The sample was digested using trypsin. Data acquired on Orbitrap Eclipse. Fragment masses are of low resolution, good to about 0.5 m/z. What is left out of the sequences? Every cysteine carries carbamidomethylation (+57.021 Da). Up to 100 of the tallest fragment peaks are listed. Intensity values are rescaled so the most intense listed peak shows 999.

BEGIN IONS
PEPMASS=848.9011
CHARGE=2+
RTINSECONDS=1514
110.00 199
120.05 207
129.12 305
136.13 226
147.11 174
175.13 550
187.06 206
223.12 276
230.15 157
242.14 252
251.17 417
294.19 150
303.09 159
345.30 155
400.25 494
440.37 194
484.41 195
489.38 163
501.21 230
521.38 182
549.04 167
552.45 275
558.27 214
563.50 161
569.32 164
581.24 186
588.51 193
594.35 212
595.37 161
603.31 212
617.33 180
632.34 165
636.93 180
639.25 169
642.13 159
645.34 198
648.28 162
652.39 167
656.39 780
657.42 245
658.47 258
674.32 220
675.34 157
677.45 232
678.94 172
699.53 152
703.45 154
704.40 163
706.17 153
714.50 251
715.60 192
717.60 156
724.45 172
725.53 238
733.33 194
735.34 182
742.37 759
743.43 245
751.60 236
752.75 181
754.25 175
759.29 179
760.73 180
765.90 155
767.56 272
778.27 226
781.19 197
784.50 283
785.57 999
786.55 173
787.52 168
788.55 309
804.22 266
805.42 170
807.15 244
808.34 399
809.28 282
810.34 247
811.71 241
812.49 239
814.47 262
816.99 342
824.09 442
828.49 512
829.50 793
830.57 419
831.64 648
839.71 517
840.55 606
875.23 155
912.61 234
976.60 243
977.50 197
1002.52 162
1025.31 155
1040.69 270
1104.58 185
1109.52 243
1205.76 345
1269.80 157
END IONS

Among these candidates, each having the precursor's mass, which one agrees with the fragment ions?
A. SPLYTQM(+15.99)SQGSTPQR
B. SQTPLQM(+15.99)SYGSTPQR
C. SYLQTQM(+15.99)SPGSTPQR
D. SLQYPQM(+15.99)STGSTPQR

C, SYLQTQM(+15.99)SPGSTPQR.

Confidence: 99%
Explained peaks:
ion	m/z
Y immonium	136.13
y1+	175.13
a2+	223.12
b2+	251.17
y2+	303.09
y3+	400.25
y4+	501.21
y11++	603.31
y6+	645.34
b6-H2O+	703.45
b6-NH3+	704.40
y7+	742.37
y7+ isotope	743.43
y8+	829.50
y8+ isotope	830.57
prec-H2O++	839.71
y9+	976.60
y10+	1104.58
b10+	1109.52
y11+	1205.76